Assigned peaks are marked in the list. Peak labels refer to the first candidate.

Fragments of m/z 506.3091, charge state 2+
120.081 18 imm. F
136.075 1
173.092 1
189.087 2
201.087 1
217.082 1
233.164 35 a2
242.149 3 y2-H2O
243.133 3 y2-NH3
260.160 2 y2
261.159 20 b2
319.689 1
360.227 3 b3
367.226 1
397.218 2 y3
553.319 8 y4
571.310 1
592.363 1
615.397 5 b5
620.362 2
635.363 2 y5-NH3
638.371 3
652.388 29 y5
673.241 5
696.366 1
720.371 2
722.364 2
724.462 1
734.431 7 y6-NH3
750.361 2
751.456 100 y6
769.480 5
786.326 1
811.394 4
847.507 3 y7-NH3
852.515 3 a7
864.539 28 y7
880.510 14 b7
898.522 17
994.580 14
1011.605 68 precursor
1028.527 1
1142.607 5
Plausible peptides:
1) FLVVRHQL (0.99)
Formula: C48H78N14O10 | Error: +1.1 ppm | Explained intensity: 82% | Bond coverage: 7 of 7 | Protein match: Cytochrome c oxidase subunit 7C, mitochondrial (COX7C, P15954) | Species: Homo sapiens | Order not shown by the fragments: none

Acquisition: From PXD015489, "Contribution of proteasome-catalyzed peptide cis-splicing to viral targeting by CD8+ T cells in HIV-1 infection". Sampled organism(s): Homo sapiens. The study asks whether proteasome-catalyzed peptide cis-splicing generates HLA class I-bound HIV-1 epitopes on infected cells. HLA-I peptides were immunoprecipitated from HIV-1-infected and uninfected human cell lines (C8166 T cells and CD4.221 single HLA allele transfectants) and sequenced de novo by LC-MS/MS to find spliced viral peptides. Recorded for this sample: strain: C8166; material: T cell line cells; treatment: HIV-1 IIIB infection; extract: HLA class I-bound peptides (W6/32 immunoprecipitation). No enzymatic digestion preceded the measurement of these peptides. Instrument | Orbitrap Fusion Lumos.